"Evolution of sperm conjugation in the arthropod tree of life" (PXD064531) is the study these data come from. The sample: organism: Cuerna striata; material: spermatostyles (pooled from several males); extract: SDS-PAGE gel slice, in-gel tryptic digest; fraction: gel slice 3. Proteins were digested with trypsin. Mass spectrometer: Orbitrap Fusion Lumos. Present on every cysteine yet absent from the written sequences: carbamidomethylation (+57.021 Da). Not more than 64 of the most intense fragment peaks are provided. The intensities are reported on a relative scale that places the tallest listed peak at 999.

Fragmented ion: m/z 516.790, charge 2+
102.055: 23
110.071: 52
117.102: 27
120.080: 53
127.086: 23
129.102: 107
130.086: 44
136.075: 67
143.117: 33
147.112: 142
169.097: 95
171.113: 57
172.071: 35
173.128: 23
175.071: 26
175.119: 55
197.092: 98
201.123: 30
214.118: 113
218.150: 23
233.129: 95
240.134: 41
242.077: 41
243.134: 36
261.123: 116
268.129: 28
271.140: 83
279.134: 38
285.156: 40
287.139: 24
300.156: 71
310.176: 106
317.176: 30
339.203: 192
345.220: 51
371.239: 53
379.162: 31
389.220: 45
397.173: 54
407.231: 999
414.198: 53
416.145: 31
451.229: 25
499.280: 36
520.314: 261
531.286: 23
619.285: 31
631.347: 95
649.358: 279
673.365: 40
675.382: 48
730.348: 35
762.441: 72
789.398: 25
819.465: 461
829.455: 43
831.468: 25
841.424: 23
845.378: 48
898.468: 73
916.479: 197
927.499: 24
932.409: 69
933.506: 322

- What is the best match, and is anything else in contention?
  - VNGLELPYK: very high, 99%

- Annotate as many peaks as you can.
  147.11 (y1), 310.18 (y2), 407.23 (y3), 520.31 (y4), 649.36 (y5), 762.44 (y6), 819.47 (y7), 933.51 (y8), 214.12 (b2), 271.14 (b3), 129.10 (y1-18), 130.09 (y1-17), 389.22 (y3-18), 631.35 (y5-18), 916.48 (y8-17), 197.09 (b2-17), 143.12 (GL-28 internal), 171.11 (GL internal), 172.07 (NG internal), 233.13 (PY-28 internal), 243.13 (LE internal), 261.12 (PY internal), 285.16 (NGL internal), 300.16 (GLE internal), 414.20 (NGLE internal), 102.06 (Imm-E), 136.08 (Imm-Y)

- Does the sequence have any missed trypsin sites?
  It has none.

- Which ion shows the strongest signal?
  Assignment for m/z 407.231: y3, i.e. the last 3 residues (PYK), charge 1+.